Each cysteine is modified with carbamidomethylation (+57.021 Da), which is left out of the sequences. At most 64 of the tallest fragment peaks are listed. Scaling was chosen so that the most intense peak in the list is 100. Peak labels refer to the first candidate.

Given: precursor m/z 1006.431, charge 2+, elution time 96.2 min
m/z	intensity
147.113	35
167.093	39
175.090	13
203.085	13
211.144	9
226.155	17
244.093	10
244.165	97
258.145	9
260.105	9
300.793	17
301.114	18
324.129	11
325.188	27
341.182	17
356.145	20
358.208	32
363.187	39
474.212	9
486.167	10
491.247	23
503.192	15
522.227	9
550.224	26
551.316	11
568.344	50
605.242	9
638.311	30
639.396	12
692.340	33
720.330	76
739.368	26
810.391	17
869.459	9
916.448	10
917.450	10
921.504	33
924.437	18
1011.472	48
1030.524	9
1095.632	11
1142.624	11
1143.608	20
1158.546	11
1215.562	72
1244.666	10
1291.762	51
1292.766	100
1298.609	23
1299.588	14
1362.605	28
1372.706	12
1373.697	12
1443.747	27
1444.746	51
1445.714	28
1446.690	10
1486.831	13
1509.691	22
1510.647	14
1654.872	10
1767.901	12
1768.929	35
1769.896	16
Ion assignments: 147.113 y1, 175.090 a2, 203.085 b2, 258.145 y2-H2O, 260.105 b3, 301.114 int. GNE, 356.145 b4-H2O, 363.187 y3, 474.212 y4-NH3, 486.167 b5-NH3, 491.247 y4, 503.192 b5, 638.311 y5, 739.368 y6, 810.391 y7, 924.437 y8, 1011.472 y9, 1158.546 y10, 1215.562 y11, 1362.605 y12, 1509.691 y13
Best match: MAGNEFM(+15.99)GFSNATFQSEK
Match confidence: almost certain
Modifications: oxidation on M7
Elemental formula: C86H126N22O30S2
Calculated monoisotopic mass: 2010.8452 Da
Explained intensity: 32%
Bonds covered: 14 of 17
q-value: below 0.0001
Neutral mass: 2010.847 Da

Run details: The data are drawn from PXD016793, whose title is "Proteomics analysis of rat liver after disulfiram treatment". Biological source: Rattus norvegicus. The study asks how long-term dietary disulfiram changes the liver proteome in relation to its anti-obesity effects. Male Sprague-Dawley rats were fed standard diet alone or supplemented with a low or high dose of disulfiram for 12 weeks (8 per group). Livers were analysed by label-free proteomics. Conditions of this sample: strain: Sprague-Dawley; material: liver; treatment: none (standard diet alone); dose: 0 mg/kg body weight; medium: standard diet; time: 12 weeks. The proteins were cleaved with trypsin. Instrument used: Q Exactive. Fragmentation used: HCD.